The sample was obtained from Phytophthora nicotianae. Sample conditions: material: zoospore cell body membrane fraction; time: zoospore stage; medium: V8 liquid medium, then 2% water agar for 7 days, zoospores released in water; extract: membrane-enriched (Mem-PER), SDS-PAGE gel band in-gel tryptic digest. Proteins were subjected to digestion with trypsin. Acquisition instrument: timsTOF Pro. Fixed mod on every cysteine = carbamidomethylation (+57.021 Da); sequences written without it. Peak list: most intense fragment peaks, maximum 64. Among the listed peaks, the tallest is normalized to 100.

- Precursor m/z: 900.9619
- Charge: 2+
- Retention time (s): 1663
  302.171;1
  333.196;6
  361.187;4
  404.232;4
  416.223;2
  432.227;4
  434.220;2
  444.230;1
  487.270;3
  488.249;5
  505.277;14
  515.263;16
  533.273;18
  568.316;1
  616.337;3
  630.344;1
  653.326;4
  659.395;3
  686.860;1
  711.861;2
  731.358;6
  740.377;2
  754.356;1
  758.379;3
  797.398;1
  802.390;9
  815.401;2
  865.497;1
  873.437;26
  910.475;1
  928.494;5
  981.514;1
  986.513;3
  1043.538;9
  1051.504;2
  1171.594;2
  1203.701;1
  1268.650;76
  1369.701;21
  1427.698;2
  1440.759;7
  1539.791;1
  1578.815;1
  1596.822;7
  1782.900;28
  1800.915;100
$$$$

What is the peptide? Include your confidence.
GFGVATPQGIAADTPAEAK
Conf.: 0.99

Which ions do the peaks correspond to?
b4 = 361.187, a5 = 404.232, b5 = 432.227, a6 = 505.277, b6-H2O = 515.263, b6 = 533.273, y6 = 616.337, y15-H2O(2+) = 711.861, y7 = 731.358, b8-H2O = 740.377, b8 = 758.379, b9-H2O = 797.398, y8 = 802.390, b9 = 815.401, y9 = 873.437, b10-H2O = 910.475, b10 = 928.494, b11-H2O = 981.514, y10 = 986.513, y11 = 1043.538, y12 = 1171.594, y13 = 1268.650, y14 = 1369.701, y15 = 1440.759, y16 = 1539.791, y17-H2O = 1578.815, y17 = 1596.822, parent = 1800.915

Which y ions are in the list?
y6, y7, y8, y9, y10, y11, y12, y13, y14, y15, y16 and y17.

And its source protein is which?
Succinate--CoA ligase [ADP-forming] subunit beta, mitochondrial (L914_20686, W2HVT8), residues 38 to 56.

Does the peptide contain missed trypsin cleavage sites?
Missed cleavages: none.

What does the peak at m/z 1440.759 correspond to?
m/z 1440.759 is y15: the last 15 residues (ATPQGIAADTPAEAK), charge 1+.